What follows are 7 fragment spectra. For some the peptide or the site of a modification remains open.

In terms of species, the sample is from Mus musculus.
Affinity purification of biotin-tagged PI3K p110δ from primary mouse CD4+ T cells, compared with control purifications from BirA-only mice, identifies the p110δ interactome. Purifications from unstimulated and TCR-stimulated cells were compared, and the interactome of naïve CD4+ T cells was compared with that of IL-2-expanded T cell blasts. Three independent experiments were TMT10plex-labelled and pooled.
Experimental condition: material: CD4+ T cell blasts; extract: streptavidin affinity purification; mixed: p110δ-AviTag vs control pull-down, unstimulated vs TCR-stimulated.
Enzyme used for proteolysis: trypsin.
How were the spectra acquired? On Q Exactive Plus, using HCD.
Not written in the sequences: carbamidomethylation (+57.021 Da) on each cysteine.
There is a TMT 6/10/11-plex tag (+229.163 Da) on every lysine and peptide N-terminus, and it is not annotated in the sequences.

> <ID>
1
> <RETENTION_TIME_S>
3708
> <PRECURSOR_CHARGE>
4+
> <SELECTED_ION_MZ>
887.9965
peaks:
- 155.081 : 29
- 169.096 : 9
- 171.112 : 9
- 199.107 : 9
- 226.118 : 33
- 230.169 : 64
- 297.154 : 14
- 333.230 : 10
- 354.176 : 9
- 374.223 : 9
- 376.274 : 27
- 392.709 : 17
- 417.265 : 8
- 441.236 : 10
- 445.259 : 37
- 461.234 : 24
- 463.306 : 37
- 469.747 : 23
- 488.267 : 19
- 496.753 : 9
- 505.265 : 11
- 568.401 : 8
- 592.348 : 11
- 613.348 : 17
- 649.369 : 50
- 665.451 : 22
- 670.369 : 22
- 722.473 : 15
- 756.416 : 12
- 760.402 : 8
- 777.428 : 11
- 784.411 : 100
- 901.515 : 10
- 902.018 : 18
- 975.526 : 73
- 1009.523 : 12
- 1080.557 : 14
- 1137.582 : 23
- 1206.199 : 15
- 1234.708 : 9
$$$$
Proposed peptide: GSAPAGNPGAAGPPLKPAVTLTSTPTQGESK isolated at M+2 [99%]
Annotated peaks: 155.081 is int PG | 169.096 is int AP | 171.112 is int AV | 199.107 is int TP | 226.118 is int PAG | 230.169 is intact tag | 297.154 is int APAG | 354.176 is int PGAAG | 374.223 is b2 | 376.274 is y1 | 417.265 is a3 | 445.259 is b3 | 463.306 is y2 | 488.267 is y7^2 | 568.401 is int PLK | 592.348 is y3 | 613.348 is b5 | 649.369 is y4 | 665.451 is int PPLK | 670.369 is b6 | 756.416 is a7 | 760.402 is y5-NH3 | 777.428 is y5 | 784.411 is b7 | 901.515 is b16^2 | 902.018 is b16^2 M+1 | 975.526 is y7 | 1009.523 is b10 | 1080.557 is b11 | 1137.582 is b12

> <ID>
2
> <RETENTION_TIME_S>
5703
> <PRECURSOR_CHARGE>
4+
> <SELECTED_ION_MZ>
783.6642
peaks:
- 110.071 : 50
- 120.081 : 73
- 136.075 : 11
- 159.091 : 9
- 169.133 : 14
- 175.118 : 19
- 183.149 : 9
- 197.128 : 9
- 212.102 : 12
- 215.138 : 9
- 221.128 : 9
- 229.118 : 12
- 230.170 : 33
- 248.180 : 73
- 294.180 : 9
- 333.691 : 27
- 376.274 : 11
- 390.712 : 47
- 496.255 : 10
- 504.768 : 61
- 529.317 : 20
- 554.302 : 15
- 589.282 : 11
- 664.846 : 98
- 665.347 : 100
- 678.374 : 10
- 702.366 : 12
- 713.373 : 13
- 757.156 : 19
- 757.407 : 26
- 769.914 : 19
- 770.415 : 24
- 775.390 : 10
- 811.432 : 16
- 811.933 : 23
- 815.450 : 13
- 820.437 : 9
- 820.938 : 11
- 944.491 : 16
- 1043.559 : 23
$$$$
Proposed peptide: DGKYGFSDPLTFNSVVELINHYR isolated at M+2 [85%]
Annotated peaks: 110.071 is immonium H | 120.081 is immonium F | 136.075 is immonium Y | 175.118 is y1 | 197.128 is int LT-H2O | 215.138 is int LT | 229.118 is int VE | 230.170 is intact tag | 589.282 is y4 | 664.846 is b8^2 | 665.347 is b8^2 M+1 | 702.366 is y5 | 713.373 is b9^2 | 769.914 is b10^2 | 770.415 is b10^2 M+1 | 811.432 is b11-H2O^2 | 811.933 is b11-H2O^2 M+1 | 815.450 is y6 | 820.437 is b11^2 | 820.938 is b11^2 M+1 | 944.491 is y7 | 1043.559 is y8

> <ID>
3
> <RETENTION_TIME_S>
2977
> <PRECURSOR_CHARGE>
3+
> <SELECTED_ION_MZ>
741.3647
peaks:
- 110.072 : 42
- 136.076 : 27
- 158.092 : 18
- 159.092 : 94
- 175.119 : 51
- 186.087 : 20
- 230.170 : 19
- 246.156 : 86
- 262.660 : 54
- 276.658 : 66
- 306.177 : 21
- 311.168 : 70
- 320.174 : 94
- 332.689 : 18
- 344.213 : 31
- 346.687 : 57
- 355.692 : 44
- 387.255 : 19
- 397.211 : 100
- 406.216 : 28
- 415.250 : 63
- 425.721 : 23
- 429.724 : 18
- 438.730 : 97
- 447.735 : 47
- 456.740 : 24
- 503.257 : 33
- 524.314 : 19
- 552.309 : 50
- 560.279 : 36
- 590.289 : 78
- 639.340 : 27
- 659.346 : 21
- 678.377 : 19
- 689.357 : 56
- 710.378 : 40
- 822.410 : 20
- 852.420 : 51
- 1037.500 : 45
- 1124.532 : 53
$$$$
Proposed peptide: NAHSATTWSGQYVSGAEAR [75%]
Annotated peaks: 110.072 is immonium H | 136.076 is immonium Y | 158.092 is y1-NH3 | 159.092 is immonium W | 175.119 is y1 | 186.087 is int GQ | 230.170 is intact tag | 246.156 is y2 | 276.658 is b3^2 | 311.168 is b4-H2O^2 | 320.174 is b4^2 | 344.213 is b1 | 346.687 is b5-H2O^2 | 355.692 is b5^2 | 387.255 is a2 | 397.211 is b6-H2O^2 | 406.216 is b6^2 | 415.250 is b2 | 447.735 is b7-H2O^2 | 456.740 is b7^2 | 503.257 is y5 | 524.314 is a3 | 552.309 is b3 | 590.289 is y6 | 639.340 is b4 | 689.357 is y7 | 710.378 is b5 | 852.420 is y8 | 1037.500 is y10 | 1124.532 is y11

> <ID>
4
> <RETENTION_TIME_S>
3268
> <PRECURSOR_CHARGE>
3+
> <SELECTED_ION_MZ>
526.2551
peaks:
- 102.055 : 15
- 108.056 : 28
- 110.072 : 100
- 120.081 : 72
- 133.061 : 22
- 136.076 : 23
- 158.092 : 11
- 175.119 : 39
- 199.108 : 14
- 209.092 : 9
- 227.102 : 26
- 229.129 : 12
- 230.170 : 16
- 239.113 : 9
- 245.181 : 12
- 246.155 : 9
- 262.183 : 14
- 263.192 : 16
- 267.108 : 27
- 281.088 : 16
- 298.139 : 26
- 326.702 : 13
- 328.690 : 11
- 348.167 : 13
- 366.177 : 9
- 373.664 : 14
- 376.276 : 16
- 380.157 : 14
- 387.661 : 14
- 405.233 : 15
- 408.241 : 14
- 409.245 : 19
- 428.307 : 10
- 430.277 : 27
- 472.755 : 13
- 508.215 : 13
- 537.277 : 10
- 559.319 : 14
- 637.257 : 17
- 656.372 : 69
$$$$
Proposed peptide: VVHSYEELEEN [65%]
Annotated peaks: 102.055 is immonium E | 110.072 is immonium H | 133.061 is y1 | 136.076 is immonium Y | 230.170 is intact tag | 326.702 is b4^2 | 428.307 is b2 | 472.755 is b6^2 | 537.277 is b7^2

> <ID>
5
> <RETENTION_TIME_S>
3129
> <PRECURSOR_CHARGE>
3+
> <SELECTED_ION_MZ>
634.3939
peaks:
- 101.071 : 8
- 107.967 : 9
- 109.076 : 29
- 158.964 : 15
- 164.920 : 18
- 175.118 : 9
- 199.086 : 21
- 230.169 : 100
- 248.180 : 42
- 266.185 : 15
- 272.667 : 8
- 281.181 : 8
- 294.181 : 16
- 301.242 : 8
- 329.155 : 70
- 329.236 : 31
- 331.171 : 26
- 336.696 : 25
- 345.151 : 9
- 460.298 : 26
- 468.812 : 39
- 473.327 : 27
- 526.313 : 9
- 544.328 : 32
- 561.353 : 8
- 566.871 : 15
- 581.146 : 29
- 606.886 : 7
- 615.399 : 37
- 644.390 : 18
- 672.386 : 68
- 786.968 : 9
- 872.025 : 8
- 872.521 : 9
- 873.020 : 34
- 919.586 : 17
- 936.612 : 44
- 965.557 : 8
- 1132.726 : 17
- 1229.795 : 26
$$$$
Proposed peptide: VSQQPPVPPLRPK [99%]
Annotated peaks: 101.071 is immonium Q | 230.169 is intact tag | 294.181 is int PPV | 301.242 is a1 | 329.236 is b1 | 460.298 is y6-NH3^2 | 468.812 is y6^2 | 473.327 is y2 | 526.313 is b3-H2O | 544.328 is b3 | 566.871 is y8^2 | 606.886 is y9-NH3^2 | 615.399 is y9^2 | 644.390 is a4 | 672.386 is b4 | 786.968 is y12^2 | 919.586 is y6-NH3 | 936.612 is y6 | 965.557 is b7 | 1132.726 is y8 | 1229.795 is y9

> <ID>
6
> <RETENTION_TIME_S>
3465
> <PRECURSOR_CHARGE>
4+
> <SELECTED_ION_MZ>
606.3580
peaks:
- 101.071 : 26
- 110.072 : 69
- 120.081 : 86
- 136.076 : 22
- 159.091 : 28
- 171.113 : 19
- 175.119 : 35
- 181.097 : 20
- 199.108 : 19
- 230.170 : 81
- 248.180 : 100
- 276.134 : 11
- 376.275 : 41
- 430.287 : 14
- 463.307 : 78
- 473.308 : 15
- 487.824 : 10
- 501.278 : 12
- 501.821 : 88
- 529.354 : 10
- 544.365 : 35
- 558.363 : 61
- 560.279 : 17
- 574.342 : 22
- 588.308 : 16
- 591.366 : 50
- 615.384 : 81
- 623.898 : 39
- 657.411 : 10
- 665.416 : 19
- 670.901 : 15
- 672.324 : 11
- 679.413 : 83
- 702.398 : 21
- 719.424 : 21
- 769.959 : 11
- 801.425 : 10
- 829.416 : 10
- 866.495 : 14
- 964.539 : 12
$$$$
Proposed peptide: KLGTSGLNQPTFQQSK isolated at M+1 [99%]
Annotated peaks: 101.071 is immonium Q | 120.081 is immonium F | 171.113 is int LG | 181.097 is int PT-H2O | 199.108 is int PT | 230.170 is intact tag | 276.134 is int FQ | 376.275 is y1 | 463.307 is y2 | 473.308 is b5^2 | 501.821 is b6^2 | 558.363 is b7^2 | 574.342 is y3-NH3 | 591.366 is y3 | 615.384 is b8^2 | 670.901 is b9-NH3^2 | 679.413 is b9^2 | 702.398 is y4-NH3 | 719.424 is y4 | 866.495 is y5

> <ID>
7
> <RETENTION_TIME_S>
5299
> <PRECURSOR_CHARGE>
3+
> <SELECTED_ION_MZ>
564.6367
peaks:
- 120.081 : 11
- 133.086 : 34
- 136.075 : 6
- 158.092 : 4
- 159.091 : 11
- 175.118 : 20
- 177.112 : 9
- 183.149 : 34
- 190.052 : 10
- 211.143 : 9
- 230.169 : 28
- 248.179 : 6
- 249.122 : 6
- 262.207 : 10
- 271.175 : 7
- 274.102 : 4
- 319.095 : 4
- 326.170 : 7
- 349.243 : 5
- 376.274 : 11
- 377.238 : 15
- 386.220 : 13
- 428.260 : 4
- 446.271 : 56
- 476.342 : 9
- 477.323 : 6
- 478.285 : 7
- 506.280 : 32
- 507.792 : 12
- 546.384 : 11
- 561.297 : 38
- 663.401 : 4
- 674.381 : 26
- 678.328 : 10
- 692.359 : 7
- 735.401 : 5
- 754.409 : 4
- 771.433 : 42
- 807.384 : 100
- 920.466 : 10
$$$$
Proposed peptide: FEWDLPLDGTLR isolated at M+1 [99%]
Annotated peaks: 120.081 is immonium F | 158.092 is y1-NH3 | 159.091 is immonium W | 175.118 is y1 | 183.149 is int LP-CO | 211.143 is int LP | 230.169 is intact tag | 271.175 is y2-NH3 | 274.102 is int DGT | 326.170 is int DLP | 349.243 is a1 | 377.238 is b1 | 386.220 is y7^2 | 428.260 is y4-H2O | 446.271 is y4 | 478.285 is a2 | 506.280 is b2 | 561.297 is y5 | 674.381 is y6 | 692.359 is b3 | 754.409 is y7-NH3 | 771.433 is y7 | 807.384 is b4 | 920.466 is b5